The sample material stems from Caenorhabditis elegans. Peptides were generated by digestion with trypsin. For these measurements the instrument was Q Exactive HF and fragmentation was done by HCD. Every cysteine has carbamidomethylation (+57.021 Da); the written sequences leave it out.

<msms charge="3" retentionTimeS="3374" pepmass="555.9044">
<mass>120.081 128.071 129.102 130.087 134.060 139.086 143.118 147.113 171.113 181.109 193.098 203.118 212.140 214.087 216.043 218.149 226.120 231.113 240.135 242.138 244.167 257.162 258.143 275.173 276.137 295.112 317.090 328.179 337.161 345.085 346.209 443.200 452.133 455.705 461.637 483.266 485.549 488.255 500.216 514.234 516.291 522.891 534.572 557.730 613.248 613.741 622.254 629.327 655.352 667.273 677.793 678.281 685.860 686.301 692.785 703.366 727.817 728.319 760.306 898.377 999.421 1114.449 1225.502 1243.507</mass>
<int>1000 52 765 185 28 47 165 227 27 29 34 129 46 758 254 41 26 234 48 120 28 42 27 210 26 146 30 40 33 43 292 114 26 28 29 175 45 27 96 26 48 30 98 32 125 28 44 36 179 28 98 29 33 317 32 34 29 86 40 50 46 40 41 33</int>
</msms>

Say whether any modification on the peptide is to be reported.
Yes. On the peptide: oxidation on M2 and phosphorylation on Y7.

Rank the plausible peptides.
1) FM(+15.99)KEDTY(+79.97)TAHAGAK (very strong)

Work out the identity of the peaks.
{"120.08": "imm F", "129.10": "y1-H2O", "130.09": "y1-NH3", "147.11": "y1", "216.04": "imm Y(ph)", "218.15": "y2", "231.11": "b2-CH4SO", "242.14": "y5++", "257.16": "y3-H2O", "258.14": "y3-NH3", "275.17": "y3", "276.14": "int M(+15.99)K", "295.11": "b2", "317.09": "int TY(+79.97)-CO", "328.18": "y7++", "337.16": "int AHAG", "345.09": "int TY(+79.97)", "346.21": "y4", "483.27": "y5", "500.22": "y9++", "534.57": "precursor-CH4SO+++", "557.73": "y10++", "613.25": "y11-H2O++", "613.74": "y11-NH3++", "622.25": "y11++", "655.35": "y7", "667.27": "b5", "677.79": "y12-NH3++", "686.30": "y12++", "760.31": "b13++", "898.38": "y8", "999.42": "y9", "1114.45": "y10", "1225.50": "y11-H2O", "1243.51": "y11"}